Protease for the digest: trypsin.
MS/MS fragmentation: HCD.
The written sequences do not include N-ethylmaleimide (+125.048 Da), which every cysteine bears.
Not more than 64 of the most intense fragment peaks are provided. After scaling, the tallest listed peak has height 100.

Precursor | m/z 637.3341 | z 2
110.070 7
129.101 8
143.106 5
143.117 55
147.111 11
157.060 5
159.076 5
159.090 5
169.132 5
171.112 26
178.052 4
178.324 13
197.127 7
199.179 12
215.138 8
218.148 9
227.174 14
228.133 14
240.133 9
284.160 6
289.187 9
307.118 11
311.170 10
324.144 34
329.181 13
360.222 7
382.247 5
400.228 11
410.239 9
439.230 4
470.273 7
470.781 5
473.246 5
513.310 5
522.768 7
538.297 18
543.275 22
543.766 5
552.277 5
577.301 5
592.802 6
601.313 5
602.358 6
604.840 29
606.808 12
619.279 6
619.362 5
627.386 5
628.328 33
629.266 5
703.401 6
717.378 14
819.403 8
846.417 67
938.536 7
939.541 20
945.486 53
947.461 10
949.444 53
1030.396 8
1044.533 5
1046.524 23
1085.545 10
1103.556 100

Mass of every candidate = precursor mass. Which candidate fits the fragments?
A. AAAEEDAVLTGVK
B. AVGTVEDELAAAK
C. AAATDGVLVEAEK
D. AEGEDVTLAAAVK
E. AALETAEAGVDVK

Option B.

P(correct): 99%
Ion assignments: y1-18 129.101; a2 143.117; y1 147.111; int. GT 159.076; b2 171.112; y2 218.148; b3 228.133; y3 289.187; b4-18 311.170; b4 329.181; y4 360.222; b5-18 410.239; y9^2 473.246; y11-18^2 543.275; y11-17^2 543.766; y11^2 552.277; y12-18^2 592.802; y6 602.358; precursor-18^2 628.328; y7 717.378; y8 846.417; y9 945.486; y10 1046.524; y11-18 1085.545; y11 1103.556